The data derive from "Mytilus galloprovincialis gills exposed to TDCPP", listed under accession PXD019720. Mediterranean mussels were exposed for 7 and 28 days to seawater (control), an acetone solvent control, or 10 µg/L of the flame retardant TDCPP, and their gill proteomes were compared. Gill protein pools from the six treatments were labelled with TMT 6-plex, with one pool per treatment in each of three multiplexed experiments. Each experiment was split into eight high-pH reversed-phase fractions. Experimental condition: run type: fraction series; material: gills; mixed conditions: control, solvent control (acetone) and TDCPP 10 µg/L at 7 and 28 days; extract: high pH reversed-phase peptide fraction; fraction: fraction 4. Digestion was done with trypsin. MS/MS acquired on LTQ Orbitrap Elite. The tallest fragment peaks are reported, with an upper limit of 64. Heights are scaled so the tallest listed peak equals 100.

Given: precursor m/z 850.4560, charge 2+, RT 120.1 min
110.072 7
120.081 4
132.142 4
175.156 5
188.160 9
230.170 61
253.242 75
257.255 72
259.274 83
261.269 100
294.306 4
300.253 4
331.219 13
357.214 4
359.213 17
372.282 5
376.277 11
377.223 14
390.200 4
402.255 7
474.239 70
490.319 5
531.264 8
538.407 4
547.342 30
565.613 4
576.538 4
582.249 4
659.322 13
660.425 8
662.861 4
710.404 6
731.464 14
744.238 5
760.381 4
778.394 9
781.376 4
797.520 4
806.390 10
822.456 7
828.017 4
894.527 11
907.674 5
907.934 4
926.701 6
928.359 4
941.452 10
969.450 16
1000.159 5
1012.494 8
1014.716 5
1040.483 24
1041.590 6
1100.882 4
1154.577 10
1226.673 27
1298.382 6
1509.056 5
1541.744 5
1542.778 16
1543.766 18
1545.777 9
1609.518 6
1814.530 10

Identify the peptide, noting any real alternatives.
- [+229.1629]-EN[+0.9840]GQFYAIGNK[+229.1629] (confidence 99%)

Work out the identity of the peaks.
120.081 -> immonium F | 230.170 -> tag ion | 331.219 -> a1+ | 359.213 -> b1+ | 376.277 -> y1+ | 474.239 -> b2+ | 490.319 -> y2+ | 531.264 -> b3+ | 547.342 -> y3+ | 659.322 -> b4+ | 660.425 -> y4+ | 731.464 -> y5+ | 778.394 -> a5+ | 806.390 -> b5+ | 894.527 -> y6+ | 941.452 -> a6+ | 969.450 -> b6+ | 1012.494 -> a7+ | 1040.483 -> b7+ | 1041.590 -> y7+ | 1226.673 -> y9+

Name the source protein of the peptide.
Rieske domain-containing protein (MGAL_10B086507, A0A8B6CDT6), residues 426 to 436.

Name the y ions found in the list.
y1, y2, y3, y4, y5, y6, y7 and y9.

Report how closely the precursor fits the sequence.
Compared with the calculated m/z (850.4564), the error amounts to -0.5 ppm.